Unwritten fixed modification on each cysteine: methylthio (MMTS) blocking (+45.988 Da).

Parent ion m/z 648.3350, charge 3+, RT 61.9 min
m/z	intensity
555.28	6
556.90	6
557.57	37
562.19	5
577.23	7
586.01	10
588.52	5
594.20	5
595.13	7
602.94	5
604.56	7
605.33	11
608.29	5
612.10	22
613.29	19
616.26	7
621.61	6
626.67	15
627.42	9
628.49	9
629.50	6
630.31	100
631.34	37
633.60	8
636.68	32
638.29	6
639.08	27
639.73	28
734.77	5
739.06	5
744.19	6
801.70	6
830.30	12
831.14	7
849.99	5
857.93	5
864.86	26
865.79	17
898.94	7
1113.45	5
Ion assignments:
ion	m/z
y9	1113.45
y9(2+)	557.57
y15(2+)	864.86
b8	830.30
b16(2+)	898.94
y10-17(2+) or y10-18(2+)	605.33
b8 13C	831.14
Suggested sequence: SKGM[+15.9949]APELPEDLYHLVK (90%)
Chemical formula: C87H139N21O27S
Theoretical neutral mass: 1941.9870 Da
Error: -2.0 ppm
Explained intensity: 19%
Backbone bonds with an ion: 3 of 16
Source protein: Small ribosomal subunit protein uS15 (rps-13, P51404)
Location: 77-93
Protein's organism: Caenorhabditis elegans
Measured neutral mass: 1941.983 Da
Order taken from the database: S1-K2, G3-L8, P9-V16

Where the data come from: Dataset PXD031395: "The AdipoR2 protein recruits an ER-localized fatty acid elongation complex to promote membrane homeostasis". Organisms in this study: Caenorhabditis elegans and Homo sapiens. Digest: trypsin. The experiment used CID for fragmentation. Fragments were measured at unit resolution, so match them within 0.5 m/z.